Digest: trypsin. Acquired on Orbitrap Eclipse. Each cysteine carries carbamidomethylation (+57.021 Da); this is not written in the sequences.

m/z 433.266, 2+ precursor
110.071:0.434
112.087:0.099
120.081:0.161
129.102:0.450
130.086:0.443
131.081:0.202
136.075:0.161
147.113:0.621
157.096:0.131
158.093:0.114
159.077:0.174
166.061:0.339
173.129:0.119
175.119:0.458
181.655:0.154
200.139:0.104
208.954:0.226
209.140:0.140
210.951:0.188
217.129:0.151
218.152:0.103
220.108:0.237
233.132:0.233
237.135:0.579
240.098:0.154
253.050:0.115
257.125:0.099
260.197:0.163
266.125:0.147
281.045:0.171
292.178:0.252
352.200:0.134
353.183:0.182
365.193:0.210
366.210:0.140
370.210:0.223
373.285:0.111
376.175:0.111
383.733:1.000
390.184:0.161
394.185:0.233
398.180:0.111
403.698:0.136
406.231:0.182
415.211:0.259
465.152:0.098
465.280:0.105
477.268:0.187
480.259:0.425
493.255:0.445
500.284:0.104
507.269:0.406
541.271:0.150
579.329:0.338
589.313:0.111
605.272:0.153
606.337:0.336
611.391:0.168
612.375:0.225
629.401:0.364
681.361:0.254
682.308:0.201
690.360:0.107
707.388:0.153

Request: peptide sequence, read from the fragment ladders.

The precursor at m/z 433.266, charge 2+, has a neutral mass of 864.517 Da.

y series, C-terminal residue first, counted from water plus a proton (19.018):
y1 147.113: +128.095 = K
y2 260.197: +113.084 = L/I
y3 373.285: +113.088 = L/I
y5 629.401: +256.116 = maybe Q + Q
Subtract the last y ion from the whole peptide (MH+): 236.12 = a gap that fits H + V (order open)

Reading the b ions from the N-terminus, with a proton (1.007) as the start:
b2 237.135: +236.128 = a gap that fits H + V (order open)
b3 365.193: +128.058 = Q
b4 493.255: +128.062 = Q
b5 606.337: +113.082 = L/I
Between the last b ion and the whole peptide (MH+ - H2O): 241.18 = a gap that fits K + L/I (order open)

These singly charged ions give only part of the sequence: <gap 236.128>QQLLK. L is written for L/I.

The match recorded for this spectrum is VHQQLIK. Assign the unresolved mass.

- VH: calculated 236.127, observed 236.128
Calculated mass 864.518 Da; observed 864.517 Da.

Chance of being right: 99%
Peak labels: 383.733 (y6²⁺), 147.113 (y1), 237.135 (b2), 129.102 (y1-H2O), 493.255 (b4), 130.086 (y1-NH3), 110.071 (imm H), 507.269 (internal HQQL), 629.401 (y5), 606.337 (b5), 394.185 (internal HQQ), 612.375 (y5-NH3), 370.210 (internal QQL), 365.193 (b3), 260.197 (y2), 209.140 (a2), 373.285 (y3), 589.313 (b5-NH3)